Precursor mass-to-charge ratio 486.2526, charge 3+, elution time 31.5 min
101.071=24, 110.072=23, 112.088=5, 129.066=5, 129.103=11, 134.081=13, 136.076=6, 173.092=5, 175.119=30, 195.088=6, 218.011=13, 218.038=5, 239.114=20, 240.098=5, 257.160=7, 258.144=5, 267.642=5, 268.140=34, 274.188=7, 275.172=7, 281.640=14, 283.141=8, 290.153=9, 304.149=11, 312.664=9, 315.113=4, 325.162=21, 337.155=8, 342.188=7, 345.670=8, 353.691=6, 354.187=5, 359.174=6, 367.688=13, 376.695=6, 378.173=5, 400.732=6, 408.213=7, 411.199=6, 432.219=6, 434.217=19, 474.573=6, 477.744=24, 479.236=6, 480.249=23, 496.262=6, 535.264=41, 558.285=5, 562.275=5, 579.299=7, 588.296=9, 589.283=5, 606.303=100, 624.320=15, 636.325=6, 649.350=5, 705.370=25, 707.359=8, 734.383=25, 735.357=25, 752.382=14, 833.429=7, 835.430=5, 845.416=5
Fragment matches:
  175.119 y1 +R
  274.188 y2 +V
  434.217 y3 +C(+57.02)
  535.264 y4 +T
  268.140 y4^2
  606.303 y5 +A
  705.370 y6 +V
  833.429 y7 +Q
  558.285 y10^2 +PGQ
  342.188 b2 +(+57.02)-QR
  496.262 b4 +PG
  624.320 b5 +Q
  312.664 b5^2
  752.382 b6 +Q
  376.695 b6^2
  257.160 y2-NH3
  588.296 y5-H2O
  589.283 y5-NH3
  408.213 y7-H2O^2
  325.162 b2-NH3
  479.236 b4-NH3
  304.149 b5-NH3^2
  735.357 b6-NH3
  367.688 b6-H2O^2
  480.249 precursor-H2O^3
  173.092 int AT
  283.141 int PGQ
  411.199 int PGQQ
  101.071 immonium Q
  112.088 immonium R-NH3
Best match: (+57.02)-QRPGQQVATC(+57.02)VR
Confidence: 75%

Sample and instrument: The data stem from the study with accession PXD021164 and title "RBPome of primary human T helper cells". The sample was obtained from Homo sapiens. Peptides were produced with trypsin as the protease. Measured on Q Exactive HF (HCD).